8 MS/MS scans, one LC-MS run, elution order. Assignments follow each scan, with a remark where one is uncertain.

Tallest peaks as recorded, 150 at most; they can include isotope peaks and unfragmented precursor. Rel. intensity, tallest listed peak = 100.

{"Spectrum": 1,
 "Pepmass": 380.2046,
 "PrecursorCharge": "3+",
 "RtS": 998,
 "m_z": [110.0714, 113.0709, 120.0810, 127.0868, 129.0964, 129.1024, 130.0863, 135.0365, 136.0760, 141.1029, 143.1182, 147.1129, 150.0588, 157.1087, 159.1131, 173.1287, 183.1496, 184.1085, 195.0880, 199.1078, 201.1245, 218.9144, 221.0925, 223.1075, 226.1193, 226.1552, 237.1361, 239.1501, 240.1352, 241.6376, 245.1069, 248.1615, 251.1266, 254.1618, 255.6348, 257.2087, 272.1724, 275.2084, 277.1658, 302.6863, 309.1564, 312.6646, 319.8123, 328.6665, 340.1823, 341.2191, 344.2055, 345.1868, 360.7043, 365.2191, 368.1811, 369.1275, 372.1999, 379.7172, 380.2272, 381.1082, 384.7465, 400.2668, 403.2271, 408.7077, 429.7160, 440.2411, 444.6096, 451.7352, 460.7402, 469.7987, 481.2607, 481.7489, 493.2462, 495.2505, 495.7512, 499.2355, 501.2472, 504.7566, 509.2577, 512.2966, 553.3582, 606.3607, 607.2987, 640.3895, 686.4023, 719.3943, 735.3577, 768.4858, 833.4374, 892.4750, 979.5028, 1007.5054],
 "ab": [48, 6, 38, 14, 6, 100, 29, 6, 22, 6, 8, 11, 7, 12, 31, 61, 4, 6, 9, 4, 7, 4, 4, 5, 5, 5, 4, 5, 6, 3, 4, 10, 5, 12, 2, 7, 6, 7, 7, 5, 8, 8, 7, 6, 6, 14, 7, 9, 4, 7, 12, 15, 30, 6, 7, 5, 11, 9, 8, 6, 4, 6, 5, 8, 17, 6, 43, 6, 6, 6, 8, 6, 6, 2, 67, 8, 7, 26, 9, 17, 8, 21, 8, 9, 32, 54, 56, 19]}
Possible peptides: {"RPPPRDNSSL": "90%"}
Matched intensity: 16%
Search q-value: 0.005
Source protein: Microtubule-associated serine/threonine-protein kinase 4 (MAST4, O15021)
Protein positions: 2052-2061
Peak identities:
201.1245	y2-H2O
237.1361	b2-NH3
254.1618	b2
302.6863	b5++
408.7077	b7-NH3++
451.7352	b8-H2O++
460.7402	b8++
495.2505	b9-H2O++
719.3943	b6
833.4374	b7
979.5028	a9
1007.5054	b9

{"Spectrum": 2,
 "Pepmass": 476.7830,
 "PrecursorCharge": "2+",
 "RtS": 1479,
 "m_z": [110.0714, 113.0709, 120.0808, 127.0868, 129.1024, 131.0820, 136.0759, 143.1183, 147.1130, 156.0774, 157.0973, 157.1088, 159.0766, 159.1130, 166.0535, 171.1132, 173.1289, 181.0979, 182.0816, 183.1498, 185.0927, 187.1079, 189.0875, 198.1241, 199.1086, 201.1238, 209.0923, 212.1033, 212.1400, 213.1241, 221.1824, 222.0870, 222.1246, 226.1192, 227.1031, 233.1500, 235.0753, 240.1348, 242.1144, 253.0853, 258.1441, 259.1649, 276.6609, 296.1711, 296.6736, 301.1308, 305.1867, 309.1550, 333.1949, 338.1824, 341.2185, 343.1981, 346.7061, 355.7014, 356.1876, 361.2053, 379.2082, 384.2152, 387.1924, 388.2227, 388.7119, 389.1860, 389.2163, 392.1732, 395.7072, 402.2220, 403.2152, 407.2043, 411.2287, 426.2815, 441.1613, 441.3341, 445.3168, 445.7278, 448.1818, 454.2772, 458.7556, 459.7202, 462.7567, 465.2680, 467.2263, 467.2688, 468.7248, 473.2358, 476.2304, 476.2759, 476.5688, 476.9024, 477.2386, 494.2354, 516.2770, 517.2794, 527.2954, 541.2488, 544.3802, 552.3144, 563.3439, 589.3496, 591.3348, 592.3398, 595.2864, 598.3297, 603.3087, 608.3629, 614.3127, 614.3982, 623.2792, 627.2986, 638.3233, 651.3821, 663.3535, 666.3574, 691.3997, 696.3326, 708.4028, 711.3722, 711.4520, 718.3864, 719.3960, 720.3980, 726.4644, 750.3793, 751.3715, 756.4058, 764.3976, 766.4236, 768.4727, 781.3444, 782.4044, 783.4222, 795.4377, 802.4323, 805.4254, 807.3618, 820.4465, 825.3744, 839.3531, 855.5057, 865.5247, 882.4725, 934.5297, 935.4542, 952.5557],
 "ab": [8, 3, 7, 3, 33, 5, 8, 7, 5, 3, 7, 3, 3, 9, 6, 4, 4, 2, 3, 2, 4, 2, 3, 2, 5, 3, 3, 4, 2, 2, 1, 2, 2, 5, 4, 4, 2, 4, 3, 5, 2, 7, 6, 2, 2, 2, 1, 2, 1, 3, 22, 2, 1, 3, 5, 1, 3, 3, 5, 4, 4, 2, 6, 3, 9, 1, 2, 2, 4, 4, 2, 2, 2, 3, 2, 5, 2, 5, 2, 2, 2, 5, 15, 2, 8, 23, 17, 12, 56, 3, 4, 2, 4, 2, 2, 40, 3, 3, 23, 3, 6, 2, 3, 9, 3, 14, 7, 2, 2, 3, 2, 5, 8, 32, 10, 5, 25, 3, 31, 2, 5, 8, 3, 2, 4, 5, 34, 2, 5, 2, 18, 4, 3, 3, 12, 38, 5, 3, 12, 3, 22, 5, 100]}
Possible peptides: {"PSGTRLPPK": "45%", "SPGPPTRKL": "30%", "another sequence or form": "25%"}
More than one sequence is compatible with the scan.
Peak identities (top candidate):
129.1024	y1-H2O
147.1130	y1
157.0973	a2
185.0927	b2
242.1144	b3
341.2185	y3
711.4520	y6
768.4727	y7
855.5057	y8
952.5557	p
Further peaks fit a co-eluting peptide: RSYSESEKQWK/3 at m/z 476.57, with y2 333.1949, b3 407.2043, b4 494.2354, y4 589.3496, b5 623.2792, y5 718.3864, y6 805.4254, b7 839.3531

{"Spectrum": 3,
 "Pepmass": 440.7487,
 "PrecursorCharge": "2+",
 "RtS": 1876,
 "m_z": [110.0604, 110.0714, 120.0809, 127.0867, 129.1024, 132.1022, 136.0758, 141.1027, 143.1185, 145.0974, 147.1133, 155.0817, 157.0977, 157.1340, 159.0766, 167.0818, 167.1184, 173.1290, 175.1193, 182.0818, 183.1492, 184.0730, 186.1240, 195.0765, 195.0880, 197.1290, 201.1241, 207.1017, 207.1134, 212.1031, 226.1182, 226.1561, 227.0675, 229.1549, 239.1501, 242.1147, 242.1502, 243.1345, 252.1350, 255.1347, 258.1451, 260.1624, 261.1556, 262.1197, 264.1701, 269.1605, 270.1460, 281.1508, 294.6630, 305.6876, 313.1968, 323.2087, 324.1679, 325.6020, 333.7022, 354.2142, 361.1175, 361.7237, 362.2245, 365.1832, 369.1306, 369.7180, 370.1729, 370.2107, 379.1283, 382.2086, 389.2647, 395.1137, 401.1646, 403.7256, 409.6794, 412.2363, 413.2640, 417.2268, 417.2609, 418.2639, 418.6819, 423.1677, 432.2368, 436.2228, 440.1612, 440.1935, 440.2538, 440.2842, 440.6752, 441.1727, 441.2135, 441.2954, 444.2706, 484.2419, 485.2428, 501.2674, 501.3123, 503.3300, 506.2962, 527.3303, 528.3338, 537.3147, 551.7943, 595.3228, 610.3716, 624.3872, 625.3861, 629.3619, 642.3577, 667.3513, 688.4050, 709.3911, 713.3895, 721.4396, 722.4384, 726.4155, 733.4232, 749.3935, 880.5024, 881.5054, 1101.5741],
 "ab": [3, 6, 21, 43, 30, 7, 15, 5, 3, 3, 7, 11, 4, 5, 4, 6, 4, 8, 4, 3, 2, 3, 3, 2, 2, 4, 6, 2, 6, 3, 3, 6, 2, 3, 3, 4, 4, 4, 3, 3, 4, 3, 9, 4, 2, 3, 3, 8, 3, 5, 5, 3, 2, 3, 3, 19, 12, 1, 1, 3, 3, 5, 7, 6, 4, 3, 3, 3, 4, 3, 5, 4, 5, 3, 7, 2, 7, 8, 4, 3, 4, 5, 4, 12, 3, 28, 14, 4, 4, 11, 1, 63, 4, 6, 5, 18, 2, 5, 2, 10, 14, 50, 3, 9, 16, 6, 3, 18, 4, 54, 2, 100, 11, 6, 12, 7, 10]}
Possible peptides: {"GPPKPGSQL": "95%"}
Matched intensity: 33%
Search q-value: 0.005
Source protein: Paxillin (PXN, P49023)
Protein positions: 326-334
Peak identities:
127.0867	a2
132.1022	y1
155.0817	b2
242.1147	int(PGS)
242.1502	y2-H2O
243.1345	y2-NH3
252.1350	b3
260.1624	y2
323.2087	int(PPK)
370.1729	int(PGSQ)
370.2107	int(KPGS)
403.7256	y8-NH3++
412.2363	y8++
432.2368	p-NH3++
484.2419	y5-NH3
485.2428	y5-NH3 13C
501.2674	y5
595.3228	int(PKPGSQ)
629.3619	y6
709.3911	y7-NH3
726.4155	y7
749.3935	b8

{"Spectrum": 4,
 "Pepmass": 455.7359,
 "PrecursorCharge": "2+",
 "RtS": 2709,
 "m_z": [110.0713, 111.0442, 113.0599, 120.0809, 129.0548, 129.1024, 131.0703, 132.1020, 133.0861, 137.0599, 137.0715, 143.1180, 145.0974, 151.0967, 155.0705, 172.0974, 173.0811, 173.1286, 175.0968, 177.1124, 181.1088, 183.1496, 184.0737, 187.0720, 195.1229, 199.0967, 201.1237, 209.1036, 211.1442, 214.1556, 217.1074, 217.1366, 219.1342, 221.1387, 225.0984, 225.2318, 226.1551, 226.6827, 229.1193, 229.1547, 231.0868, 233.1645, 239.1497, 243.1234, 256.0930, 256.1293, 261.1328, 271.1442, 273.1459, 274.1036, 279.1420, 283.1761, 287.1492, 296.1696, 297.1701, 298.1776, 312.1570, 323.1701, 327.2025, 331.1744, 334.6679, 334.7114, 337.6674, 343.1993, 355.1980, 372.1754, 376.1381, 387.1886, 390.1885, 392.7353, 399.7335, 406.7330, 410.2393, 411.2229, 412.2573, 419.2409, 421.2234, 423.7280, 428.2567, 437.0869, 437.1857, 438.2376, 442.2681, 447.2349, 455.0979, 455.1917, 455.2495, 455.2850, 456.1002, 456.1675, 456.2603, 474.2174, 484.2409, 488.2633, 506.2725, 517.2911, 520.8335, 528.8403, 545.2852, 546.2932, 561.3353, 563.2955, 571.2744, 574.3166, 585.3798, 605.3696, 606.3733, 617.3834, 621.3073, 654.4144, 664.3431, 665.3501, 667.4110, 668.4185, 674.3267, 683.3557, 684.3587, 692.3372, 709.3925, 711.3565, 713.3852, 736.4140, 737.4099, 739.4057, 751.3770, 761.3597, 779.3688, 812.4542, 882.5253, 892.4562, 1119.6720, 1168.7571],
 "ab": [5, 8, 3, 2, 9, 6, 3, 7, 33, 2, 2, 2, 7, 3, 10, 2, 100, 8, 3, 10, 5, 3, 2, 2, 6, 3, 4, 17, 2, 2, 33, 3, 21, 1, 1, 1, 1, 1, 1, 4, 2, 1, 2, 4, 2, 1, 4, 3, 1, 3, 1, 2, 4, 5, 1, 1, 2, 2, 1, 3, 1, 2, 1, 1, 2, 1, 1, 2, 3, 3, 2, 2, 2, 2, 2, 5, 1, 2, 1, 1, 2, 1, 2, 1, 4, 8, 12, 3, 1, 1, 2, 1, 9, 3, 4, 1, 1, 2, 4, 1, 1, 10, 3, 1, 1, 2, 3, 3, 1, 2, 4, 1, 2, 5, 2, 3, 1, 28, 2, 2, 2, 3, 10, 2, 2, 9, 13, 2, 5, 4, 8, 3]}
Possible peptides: {"HAPLSGESL": "95%"}
Matched intensity: 28%
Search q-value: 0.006
Source protein: Oxysterol-binding protein-related protein 11 (OSBPL11, Q9BXB4)
Protein positions: 484-492
Peak identities:
110.0713	imm(H)
132.1020	y1
181.1088	a2
201.1237	y2-H2O
209.1036	b2
219.1342	y2
256.0930	int(SGE-H2O)
273.1459	b6-H2O++
274.1036	int(SGE)
298.1776	int(PLS)
337.6674	b7-H2O++
355.1980	int(PLSG)
387.1886	y4-H2O
390.1885	b8++
419.2409	b4
474.2174	y5-H2O
484.2409	int(PLSGE)
488.2633	b5-H2O
506.2725	b5
545.2852	b6-H2O
546.2932	b6-H2O 13C
563.2955	b6
571.2744	int(PLSGES)
664.3431	a7
665.3501	a7 13C
674.3267	b7-H2O
692.3372	b7
751.3770	a8
761.3597	b8-H2O
779.3688	b8

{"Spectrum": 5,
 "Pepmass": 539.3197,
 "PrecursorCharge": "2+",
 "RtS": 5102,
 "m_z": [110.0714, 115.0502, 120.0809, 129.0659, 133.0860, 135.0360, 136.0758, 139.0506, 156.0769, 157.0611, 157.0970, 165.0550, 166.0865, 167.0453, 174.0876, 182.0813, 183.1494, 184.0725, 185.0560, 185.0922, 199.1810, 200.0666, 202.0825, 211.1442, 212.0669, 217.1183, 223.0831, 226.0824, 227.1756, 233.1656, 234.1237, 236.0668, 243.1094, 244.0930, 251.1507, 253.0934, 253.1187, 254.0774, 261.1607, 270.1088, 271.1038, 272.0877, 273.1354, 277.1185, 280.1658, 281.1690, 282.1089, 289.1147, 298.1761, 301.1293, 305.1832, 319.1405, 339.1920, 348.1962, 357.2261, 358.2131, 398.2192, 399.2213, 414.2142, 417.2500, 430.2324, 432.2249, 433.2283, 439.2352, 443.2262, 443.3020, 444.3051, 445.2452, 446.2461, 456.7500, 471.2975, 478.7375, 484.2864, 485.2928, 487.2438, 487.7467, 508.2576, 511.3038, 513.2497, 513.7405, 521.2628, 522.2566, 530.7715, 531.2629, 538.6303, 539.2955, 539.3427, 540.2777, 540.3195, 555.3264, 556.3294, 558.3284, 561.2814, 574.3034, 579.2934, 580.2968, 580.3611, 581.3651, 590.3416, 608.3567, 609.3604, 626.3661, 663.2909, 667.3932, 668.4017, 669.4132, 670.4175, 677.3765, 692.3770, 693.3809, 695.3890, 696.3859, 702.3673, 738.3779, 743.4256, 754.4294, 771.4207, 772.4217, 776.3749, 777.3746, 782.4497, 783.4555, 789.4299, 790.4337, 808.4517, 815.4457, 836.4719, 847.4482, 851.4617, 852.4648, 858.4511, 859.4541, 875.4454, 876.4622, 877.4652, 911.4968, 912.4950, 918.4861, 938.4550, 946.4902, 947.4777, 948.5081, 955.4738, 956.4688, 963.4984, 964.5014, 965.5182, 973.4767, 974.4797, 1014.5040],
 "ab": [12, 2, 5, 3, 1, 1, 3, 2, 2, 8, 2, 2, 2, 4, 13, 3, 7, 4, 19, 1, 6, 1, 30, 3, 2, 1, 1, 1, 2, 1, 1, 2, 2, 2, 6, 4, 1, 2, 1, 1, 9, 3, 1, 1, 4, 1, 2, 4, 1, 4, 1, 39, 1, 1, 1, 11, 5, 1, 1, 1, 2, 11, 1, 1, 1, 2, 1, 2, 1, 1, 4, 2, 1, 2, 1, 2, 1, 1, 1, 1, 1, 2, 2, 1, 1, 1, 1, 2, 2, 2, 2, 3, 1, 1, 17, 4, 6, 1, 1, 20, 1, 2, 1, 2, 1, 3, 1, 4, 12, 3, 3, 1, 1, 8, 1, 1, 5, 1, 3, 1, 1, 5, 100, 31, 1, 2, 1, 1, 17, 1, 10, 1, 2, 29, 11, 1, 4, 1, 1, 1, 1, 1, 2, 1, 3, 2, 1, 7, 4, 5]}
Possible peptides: no peptide assigned

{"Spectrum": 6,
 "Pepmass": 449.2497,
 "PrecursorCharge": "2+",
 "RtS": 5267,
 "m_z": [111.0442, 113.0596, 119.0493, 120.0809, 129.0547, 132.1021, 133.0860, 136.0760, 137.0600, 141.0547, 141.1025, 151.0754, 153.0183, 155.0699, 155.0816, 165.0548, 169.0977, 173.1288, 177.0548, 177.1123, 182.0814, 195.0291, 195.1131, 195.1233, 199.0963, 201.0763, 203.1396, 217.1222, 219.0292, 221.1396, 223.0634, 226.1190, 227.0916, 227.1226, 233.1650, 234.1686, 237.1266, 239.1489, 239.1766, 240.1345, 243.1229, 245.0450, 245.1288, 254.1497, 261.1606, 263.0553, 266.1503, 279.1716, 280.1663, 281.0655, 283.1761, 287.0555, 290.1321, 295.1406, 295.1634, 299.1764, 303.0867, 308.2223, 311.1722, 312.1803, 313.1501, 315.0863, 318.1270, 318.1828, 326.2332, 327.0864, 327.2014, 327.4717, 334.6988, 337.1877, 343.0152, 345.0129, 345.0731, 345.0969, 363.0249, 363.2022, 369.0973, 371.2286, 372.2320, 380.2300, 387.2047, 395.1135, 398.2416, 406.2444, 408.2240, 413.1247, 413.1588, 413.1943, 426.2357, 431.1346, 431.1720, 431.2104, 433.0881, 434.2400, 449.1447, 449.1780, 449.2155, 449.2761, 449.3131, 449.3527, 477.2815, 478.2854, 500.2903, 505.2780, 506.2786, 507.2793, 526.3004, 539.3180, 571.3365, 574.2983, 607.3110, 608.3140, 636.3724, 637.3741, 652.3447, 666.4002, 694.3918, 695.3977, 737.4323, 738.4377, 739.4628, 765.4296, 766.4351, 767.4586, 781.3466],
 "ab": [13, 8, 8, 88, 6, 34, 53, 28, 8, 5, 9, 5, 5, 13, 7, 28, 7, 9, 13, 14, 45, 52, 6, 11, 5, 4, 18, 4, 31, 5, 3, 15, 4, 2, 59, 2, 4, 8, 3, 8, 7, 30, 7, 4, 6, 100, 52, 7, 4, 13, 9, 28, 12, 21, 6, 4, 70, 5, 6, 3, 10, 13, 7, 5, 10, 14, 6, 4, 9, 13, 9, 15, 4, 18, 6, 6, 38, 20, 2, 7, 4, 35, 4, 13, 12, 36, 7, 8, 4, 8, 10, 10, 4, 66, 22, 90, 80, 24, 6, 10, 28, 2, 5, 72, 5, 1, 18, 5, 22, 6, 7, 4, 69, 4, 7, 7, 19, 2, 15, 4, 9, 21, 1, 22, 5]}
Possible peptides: no reliable match

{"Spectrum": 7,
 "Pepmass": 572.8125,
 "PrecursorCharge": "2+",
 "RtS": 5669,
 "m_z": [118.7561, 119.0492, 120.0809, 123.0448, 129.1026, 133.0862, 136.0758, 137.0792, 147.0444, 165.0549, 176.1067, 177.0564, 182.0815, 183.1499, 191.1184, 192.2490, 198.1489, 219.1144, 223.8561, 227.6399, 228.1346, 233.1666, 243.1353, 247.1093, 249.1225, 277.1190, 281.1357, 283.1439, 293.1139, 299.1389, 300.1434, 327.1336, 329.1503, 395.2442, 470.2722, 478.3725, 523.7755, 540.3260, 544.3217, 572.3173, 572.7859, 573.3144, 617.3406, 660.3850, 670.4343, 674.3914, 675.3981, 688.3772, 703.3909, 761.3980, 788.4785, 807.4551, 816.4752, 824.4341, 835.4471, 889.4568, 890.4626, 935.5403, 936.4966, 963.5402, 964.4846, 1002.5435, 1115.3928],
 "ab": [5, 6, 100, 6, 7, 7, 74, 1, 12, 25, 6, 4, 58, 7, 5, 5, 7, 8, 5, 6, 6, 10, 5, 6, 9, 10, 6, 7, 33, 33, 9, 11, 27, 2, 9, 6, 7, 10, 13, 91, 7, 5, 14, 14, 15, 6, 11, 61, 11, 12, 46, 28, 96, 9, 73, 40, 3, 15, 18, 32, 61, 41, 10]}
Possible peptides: {"AALQRYLFY": "99%"}
Matched intensity: 43%
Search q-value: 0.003
Source protein: E3 ubiquitin-protein ligase ARIH1 (ARIH1, Q9Y4X5)
Protein positions: 409-417
Peak identities:
120.0809	imm(F)
136.0758	imm(Y)
137.0792	imm(Y) 13C
182.0815	y1
329.1503	y2
540.3260	b5
675.3981	a6
703.3909	b6
761.3980	y5
788.4785	a7
816.4752	b7
889.4568	y6
890.4626	y6 13C
963.5402	b8
1002.5435	y7

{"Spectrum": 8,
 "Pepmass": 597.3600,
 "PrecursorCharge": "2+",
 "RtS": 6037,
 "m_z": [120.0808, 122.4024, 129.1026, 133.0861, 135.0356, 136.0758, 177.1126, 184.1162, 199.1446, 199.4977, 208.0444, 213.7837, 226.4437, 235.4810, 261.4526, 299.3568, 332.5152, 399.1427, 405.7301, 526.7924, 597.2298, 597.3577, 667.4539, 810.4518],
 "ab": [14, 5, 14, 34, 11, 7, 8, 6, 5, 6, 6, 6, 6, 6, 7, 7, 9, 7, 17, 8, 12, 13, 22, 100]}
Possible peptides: no confident match

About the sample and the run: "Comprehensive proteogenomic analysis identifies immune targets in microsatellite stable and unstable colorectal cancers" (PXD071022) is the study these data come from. Sample species: Homo sapiens. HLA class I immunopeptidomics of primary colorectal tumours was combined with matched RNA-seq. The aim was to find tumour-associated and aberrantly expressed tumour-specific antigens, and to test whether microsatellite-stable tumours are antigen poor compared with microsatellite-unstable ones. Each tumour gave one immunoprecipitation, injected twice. Recorded for this sample: material: primary tumor tissue (colon); clinical group: colorectal adenocarcinoma; extract: HLA class I peptides (W6/32 immunoprecipitation). No protease was added before measurement. Analysis was carried out on Orbitrap Ascend.